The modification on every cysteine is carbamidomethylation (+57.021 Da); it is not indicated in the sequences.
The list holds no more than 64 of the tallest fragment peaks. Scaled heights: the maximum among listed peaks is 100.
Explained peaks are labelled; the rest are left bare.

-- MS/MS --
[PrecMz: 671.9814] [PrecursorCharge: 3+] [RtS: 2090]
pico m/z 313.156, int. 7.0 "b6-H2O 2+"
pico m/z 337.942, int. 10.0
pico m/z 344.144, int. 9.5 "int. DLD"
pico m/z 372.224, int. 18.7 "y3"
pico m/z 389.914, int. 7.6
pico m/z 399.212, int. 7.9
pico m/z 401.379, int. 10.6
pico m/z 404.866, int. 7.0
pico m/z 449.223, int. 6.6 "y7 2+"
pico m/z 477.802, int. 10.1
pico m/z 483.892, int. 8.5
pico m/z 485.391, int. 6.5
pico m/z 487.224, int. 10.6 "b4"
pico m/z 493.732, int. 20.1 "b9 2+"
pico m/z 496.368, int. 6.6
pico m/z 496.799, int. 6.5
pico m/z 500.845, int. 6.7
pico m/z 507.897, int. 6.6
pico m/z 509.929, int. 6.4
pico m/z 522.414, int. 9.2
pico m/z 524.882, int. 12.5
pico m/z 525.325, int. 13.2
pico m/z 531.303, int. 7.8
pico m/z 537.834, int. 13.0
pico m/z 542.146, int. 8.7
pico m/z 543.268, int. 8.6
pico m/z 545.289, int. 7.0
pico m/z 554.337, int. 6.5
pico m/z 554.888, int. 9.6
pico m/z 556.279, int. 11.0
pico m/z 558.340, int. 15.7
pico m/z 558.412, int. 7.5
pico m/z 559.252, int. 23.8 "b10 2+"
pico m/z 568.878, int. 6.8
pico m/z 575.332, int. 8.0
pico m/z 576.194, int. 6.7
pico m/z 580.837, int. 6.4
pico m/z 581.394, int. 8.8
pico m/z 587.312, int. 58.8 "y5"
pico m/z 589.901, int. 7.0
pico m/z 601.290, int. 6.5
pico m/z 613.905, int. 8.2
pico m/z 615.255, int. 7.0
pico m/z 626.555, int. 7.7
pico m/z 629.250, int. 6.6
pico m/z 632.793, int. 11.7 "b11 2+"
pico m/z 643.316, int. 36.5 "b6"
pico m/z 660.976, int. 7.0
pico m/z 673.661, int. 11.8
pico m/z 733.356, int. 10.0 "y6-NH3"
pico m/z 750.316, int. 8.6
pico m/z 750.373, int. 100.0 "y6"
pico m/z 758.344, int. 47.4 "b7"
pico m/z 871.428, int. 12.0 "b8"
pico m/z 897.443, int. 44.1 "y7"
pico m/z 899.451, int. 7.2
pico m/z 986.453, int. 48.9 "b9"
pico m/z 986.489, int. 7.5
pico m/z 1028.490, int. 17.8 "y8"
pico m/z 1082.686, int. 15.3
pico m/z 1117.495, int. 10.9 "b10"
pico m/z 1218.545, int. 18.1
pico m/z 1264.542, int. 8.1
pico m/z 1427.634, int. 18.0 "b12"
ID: RNTDGVDLDMFYSQPQK
Confidence: near certain, 99%
Not ruled out: n/a
Elemental formula: C86H132N24O30S
Calculated monoisotopic mass: 2012.9262 Da
Precursor mass error: -1.9 ppm
Protein match: TonB-dependent outer membrane receptor (CCNA_01155, A0A0H3C8S1)
Taxon: Caulobacter vibrioides
Measured neutral mass: 2012.922 Da
Stretches of unproven order: R1-D4, G5-V6, S13-Q14, P15-K17

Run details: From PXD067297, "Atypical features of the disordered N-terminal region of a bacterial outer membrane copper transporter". Taxonomy: Caulobacter vibrioides NA1000. Recorded for this sample: strain: NA1000; medium: PYE. The protease here was trypsin. MS used: timsTOF Pro.